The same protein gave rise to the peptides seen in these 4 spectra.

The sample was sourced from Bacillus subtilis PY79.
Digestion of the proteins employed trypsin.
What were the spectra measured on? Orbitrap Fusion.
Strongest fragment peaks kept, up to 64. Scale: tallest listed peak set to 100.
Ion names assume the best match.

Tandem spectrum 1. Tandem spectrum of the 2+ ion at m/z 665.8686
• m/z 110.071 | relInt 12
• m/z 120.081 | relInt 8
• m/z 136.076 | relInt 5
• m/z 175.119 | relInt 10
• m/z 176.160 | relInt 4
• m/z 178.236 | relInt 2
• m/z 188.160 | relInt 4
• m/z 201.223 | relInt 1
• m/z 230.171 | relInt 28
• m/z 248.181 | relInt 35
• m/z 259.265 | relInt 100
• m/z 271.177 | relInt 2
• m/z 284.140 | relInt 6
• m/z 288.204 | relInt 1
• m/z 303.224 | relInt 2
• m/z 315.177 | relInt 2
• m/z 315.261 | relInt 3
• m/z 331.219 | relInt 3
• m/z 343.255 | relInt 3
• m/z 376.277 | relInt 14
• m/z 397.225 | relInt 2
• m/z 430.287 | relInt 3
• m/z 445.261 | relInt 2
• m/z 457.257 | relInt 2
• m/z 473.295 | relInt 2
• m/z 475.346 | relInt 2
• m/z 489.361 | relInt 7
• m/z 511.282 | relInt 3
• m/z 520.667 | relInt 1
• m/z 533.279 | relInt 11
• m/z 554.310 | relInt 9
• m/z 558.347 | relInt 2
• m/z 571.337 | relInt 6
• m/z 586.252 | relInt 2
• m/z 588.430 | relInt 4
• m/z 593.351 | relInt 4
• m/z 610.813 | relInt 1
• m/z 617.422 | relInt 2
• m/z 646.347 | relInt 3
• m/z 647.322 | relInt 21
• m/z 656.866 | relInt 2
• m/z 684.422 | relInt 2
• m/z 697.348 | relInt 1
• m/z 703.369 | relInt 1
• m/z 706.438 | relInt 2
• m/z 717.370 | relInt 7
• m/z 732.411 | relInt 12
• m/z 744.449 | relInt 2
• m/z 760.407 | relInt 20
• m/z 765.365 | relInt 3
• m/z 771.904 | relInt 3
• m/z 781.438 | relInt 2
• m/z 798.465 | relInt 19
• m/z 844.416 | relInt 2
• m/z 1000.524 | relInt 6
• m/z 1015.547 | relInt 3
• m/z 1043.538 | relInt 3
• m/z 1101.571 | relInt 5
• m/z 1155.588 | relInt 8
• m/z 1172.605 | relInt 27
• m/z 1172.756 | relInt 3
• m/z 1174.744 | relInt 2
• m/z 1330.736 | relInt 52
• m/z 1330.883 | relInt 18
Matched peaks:
ion	m/z
y1 +R	175.119
y2 +L	288.204
y4 +PW	571.337
y5 +I	684.422
y6 +N	798.465
y8 +SD	1000.524
b1 +(+229.16)-T	331.219
b3 +SD	533.279
b4 +N	647.322
b5 +I	760.407
b7 +PW	1043.538
y2-NH3	271.177
y4-NH3	554.310
y6-NH3	781.438
a1	303.224
a5	732.411
a7	1015.547
prec-H2O²⁺	656.866
prec	1330.736
internal IPW	397.225
intact tag	230.171
Interpretation: (+229.16)-TSDNIPWLR
Match probability: 0.99

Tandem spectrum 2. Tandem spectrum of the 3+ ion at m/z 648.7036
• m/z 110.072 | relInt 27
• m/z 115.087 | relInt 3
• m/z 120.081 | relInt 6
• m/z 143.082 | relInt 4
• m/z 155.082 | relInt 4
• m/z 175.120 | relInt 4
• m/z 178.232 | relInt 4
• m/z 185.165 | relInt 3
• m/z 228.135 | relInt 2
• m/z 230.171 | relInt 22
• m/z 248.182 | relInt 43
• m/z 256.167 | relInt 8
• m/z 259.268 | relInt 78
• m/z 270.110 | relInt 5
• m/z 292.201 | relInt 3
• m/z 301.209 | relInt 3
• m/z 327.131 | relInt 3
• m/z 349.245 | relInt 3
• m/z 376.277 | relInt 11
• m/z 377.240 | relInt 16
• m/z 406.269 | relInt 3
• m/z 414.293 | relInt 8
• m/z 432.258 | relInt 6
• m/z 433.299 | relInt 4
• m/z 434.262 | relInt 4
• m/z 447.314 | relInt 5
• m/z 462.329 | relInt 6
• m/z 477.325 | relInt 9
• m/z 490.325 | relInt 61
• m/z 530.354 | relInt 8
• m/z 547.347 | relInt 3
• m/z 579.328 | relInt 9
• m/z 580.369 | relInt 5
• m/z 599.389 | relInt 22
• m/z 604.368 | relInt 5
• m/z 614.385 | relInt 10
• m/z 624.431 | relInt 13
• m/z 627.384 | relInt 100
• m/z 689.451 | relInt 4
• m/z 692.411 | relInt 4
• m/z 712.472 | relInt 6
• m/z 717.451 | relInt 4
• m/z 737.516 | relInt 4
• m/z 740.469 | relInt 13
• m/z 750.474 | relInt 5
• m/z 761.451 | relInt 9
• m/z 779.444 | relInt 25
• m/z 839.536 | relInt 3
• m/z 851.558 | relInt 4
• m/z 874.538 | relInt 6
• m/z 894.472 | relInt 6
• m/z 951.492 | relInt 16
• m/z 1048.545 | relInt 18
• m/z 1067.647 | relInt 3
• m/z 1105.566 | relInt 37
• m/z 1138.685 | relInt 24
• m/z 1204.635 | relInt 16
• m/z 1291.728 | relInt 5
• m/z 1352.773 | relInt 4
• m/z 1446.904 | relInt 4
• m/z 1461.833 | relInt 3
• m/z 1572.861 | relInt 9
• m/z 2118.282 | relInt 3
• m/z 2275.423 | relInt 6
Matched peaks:
ion	m/z
y1 +R	175.120
y4 +SIG	432.258
y5 +F	579.328
y6 +L	692.411
y7 +S	779.444
y8 +D	894.472
y9 +G	951.492
y10 +P	1048.545
y11 +G	1105.566
y12 +V	1204.635
b1 +(+229.16)-F	377.240
b2 +I	490.325
b3 +H	627.384
b4 +I	740.469
b5 +V	839.536
a1	349.245
a2	462.329
a3	599.389
a4	712.472
internal GP	155.082
internal PGD	270.110
internal GPGD	327.131
imm H	110.072
imm F	120.081
intact tag	230.171
Interpretation: (+229.16)-FIHIVGPGDSLFSIGR
Match probability: 0.99
Probably mixed in: (+229.16)-GFLGIFGK(+229.16)/2 at m/z 648.91, with y1 376.277, y2 433.299, b2 434.262, b3 547.347, y3 580.369, b4 604.368, b5 717.451, y5 750.474

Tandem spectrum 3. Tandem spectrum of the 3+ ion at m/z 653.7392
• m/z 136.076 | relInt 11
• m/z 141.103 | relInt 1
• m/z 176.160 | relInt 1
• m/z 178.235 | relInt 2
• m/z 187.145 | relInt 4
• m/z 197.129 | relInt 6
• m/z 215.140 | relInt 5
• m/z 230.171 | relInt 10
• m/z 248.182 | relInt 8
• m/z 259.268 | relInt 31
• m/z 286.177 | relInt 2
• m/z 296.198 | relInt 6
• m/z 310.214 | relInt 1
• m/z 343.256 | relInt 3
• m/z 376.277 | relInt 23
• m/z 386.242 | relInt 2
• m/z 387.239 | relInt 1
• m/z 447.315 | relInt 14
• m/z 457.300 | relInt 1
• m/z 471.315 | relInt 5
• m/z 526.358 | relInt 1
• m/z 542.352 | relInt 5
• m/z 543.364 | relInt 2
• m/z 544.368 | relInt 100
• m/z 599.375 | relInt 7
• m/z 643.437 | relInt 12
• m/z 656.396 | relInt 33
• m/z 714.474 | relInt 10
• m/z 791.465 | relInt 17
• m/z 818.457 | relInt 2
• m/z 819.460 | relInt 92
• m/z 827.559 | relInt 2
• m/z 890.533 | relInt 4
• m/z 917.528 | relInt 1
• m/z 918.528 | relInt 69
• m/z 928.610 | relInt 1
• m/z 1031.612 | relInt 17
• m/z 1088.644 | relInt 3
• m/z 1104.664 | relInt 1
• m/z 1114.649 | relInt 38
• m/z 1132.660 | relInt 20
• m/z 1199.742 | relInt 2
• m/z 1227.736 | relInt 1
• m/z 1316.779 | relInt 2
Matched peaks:
ion	m/z
y1 +K(+229.16)	376.277
y2 +A	447.315
y3 +P	544.368
y4 +V	643.437
y5 +A	714.474
y6 +I	827.559
y7 +T	928.610
b1 +(+229.16)-L	343.256
b2 +Q	471.315
b3 +A	542.352
b4 +G	599.375
b5 +G	656.396
b6 +Y	819.460
b7 +V	918.528
b8 +L	1031.612
b9 +T	1132.660
b11 +IA	1316.779
y3-H2O	526.358
b9-H2O	1114.649
b10-H2O	1227.736
a6	791.465
a7	890.533
a9	1104.664
internal LT-CO	187.145
internal VP	197.129
internal LT	215.140
internal TIA	286.177
imm Y	136.076
intact tag	230.171
Interpretation: (+229.16)-LQAGGYVLTIAVPAK(+229.16)
Match probability: 0.99

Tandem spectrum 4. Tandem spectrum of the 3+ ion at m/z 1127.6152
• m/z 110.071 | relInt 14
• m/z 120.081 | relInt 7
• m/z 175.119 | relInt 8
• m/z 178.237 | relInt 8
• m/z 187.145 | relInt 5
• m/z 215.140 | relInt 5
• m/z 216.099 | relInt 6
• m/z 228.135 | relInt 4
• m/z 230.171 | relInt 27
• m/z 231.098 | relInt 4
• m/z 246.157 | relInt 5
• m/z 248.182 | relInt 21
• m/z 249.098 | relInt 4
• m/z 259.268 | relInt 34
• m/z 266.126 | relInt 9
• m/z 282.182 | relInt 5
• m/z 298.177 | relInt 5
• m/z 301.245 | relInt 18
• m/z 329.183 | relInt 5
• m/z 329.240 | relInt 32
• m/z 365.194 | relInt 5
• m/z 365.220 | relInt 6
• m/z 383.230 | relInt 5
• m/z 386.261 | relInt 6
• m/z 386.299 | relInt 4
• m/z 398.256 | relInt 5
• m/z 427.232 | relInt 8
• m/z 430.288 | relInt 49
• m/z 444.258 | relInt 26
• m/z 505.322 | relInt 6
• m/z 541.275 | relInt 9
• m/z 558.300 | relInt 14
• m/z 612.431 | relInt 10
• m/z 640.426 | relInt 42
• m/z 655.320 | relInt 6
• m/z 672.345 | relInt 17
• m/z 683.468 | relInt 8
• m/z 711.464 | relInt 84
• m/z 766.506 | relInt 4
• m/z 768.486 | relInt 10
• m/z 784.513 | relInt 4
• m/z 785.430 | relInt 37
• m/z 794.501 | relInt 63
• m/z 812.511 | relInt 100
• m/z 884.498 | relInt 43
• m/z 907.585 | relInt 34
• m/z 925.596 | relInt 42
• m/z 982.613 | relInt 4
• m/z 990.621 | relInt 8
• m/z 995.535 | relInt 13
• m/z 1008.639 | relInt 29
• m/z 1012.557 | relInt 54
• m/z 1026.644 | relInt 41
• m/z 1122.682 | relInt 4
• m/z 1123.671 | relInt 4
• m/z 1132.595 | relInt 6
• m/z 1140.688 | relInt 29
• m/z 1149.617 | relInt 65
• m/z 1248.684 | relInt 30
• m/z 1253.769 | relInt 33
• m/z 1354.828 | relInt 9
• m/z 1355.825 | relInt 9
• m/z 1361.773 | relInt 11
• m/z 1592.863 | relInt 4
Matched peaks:
ion	m/z
y1 +R	175.119
y2 +A	246.157
y4 +PT	444.258
y5 +N	558.300
y6 +N	672.345
y7 +L	785.430
y8 +V	884.498
y9 +Q	1012.557
y10 +H	1149.617
y11 +V	1248.684
y12 +I	1361.773
b1 +(+229.16)-V	329.240
b2 +T	430.288
b4 +PL	640.426
b5 +A	711.464
b6 +T	812.511
b7 +I	925.596
b8 +T	1026.644
b9 +N	1140.688
b10 +L	1253.769
b11 +T	1354.828
y4-NH3	427.232
y5-NH3	541.275
y6-NH3	655.320
y9-NH3	995.535
y10-NH3	1132.595
b6-H2O	794.501
b7-H2O	907.585
b8-H2O	1008.639
b9-H2O	1122.682
a1	301.245
a4	612.431
a5	683.468
a6	784.513
internal TI-CO	187.145
internal TI	215.140
internal TN	216.099
internal NL	228.135
internal TE	231.098
internal HQ	266.126
internal PLA	282.182
internal ITN	329.183
internal VHQ	365.194
internal TPLA	383.230
imm H	110.071
imm F	120.081
intact tag	230.171
b11 iso1	1355.825
Interpretation: (+229.16)-VTPLATITNLTSGGFSTEIVHQVLNNPTAR
Match probability: 0.99

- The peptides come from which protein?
  Putative sporulation-specific glycosylase YdhD (ydhD, O05495).

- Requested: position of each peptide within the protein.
  FIHIVGPGDSLFSIGR (2-17), VTPLATITNLTSGGFSTEIVHQVLNNPTAR (159-188), LQAGGYVLTIAVPAK (233-247), TSDNIPWLR (248-256).

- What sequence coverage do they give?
  covered=70; length=420 residues; coverage=17%